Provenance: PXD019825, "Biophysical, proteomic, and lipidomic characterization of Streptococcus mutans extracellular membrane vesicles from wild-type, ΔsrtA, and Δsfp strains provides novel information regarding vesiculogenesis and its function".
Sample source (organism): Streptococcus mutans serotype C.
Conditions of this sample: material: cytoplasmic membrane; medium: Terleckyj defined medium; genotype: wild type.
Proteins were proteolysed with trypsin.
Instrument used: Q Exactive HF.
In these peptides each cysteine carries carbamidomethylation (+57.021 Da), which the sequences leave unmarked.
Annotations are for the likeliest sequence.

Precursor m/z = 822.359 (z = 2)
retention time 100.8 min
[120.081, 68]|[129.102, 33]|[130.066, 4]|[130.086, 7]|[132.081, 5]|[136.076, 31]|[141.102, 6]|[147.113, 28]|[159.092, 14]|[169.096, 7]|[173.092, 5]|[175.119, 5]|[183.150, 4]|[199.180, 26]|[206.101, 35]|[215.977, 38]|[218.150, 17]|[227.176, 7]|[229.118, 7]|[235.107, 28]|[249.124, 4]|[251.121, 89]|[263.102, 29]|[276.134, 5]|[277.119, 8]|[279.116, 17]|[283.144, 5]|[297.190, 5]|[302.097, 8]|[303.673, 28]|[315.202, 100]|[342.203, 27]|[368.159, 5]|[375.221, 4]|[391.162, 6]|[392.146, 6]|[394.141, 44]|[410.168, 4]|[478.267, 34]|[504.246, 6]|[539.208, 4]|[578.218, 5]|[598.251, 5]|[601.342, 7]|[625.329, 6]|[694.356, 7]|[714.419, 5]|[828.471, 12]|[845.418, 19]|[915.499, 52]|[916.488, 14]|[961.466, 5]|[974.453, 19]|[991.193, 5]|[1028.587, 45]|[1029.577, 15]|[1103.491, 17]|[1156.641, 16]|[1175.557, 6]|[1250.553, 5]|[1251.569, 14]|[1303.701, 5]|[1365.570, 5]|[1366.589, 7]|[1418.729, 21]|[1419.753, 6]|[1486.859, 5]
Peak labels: 147.11 -> y1; 218.15 -> y2; 315.20 -> y3; 478.27 -> y4; 625.33 -> y5; 845.42 -> y7; 974.45 -> y8; 1103.49 -> y9; 1250.55 -> y10; 279.12 -> b2; 394.14 -> b3; 129.10 -> y1-H2O; 130.09 -> y1-NH3; 297.19 -> y3-H2O; 251.12 -> a2; 141.10 -> internal-PA-CO; 169.10 -> internal-PA; 235.11 -> internal-FD-CO; 249.12 -> internal-FE-CO; 263.10 -> internal-FD; 277.12 -> internal-FE; 368.16 -> internal-GYF; 392.15 -> internal-DFE; 410.17 -> internal-FDF; 539.21 -> internal-FDFE; 120.08 -> imm F; 136.08 -> imm Y
Peptide matches:
* MFDFEEGYFYPAK (confident)
Formula: C80H102N14O22S
Calculated monoisotopic mass: 1642.7014 Da
Explained intensity: 56%
Bonds covered: 10 of 12
Protein: 6-phospho-beta-glucosidase (IGS65_002750, A0AAX1K4K0)
Species: Streptococcus mutans
Residues the ladder does not order: M1-F2, G7-Y8